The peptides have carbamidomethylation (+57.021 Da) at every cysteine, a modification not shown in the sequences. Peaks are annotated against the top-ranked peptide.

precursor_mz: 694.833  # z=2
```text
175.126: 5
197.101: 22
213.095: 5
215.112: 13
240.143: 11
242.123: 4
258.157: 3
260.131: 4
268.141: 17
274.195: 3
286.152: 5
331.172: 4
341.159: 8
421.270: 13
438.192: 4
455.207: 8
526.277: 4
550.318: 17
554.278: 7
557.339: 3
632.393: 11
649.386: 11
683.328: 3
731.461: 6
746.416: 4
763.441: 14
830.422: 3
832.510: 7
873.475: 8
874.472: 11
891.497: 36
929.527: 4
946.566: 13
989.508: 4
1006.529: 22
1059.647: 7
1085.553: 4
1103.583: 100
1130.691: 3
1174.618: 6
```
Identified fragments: 175.126 (y1 +R); 274.195 (y2 +V); 421.270 (y3 +F); 550.318 (y4 +E); 649.386 (y5 +V); 763.441 (y6 +N); 891.497 (y7 +Q); 1006.529 (y8 +D); 1103.583 (y9 +P); 1174.618 (y10 +A); 215.112 (b2 +[+42.0106]-AT); 286.152 (b3 +A); 746.416 (y6-NH3); 873.475 (y7-H2O); 874.472 (y7-NH3); 989.508 (y8-NH3); 197.101 (b2-H2O); 268.141 (b3-H2O); 258.157 (a3); 213.095 (internal PD); 341.159 (internal PDQ); 455.207 (internal PDQN); 554.278 (internal PDQNV); 683.328 (internal PDQNVE)
Suggested sequence: [+42.0106]-ATAPDQNVEFVR (prob. 99%)
Elemental formula: C60H93N17O21 | Monoisotopic mass: 1387.6732 Da | Intensity explained: 79% | Bond coverage: 10 of 11 | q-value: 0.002 | Protein's organism: Sparus aurata | Neutral mass: 1387.651 Da | Residues whose order the peaks leave open: A1-T2

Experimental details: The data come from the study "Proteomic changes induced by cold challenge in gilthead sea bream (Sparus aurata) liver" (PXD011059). The sample is from Sparus aurata. The study examines how liver protein abundance in juvenile gilthead sea bream changes when water temperature drops, mimicking winter conditions. Fish in recirculating aquaculture tanks were cooled from 18 °C to 11 °C over 4 weeks, then held at 11 °C for 4 more weeks. Livers were sampled at the start (t0), end of cooling (t1) and end of cold maintenance (t2), pooled in three pools of three fish per time point, and analysed by label-free shotgun proteomics with two technical replicates. Recorded for this sample: material: liver (pool of three fish); time: t1 (end of 4-week cooling to 11 °C); medium: experimental feed formulation; setting: recirculating aquaculture system tanks; extract: urea/thiourea/CHAPS protein extract, filter-aided tryptic digest. The proteins underwent trypsin digestion. Data were collected on Q-Tof Ultima.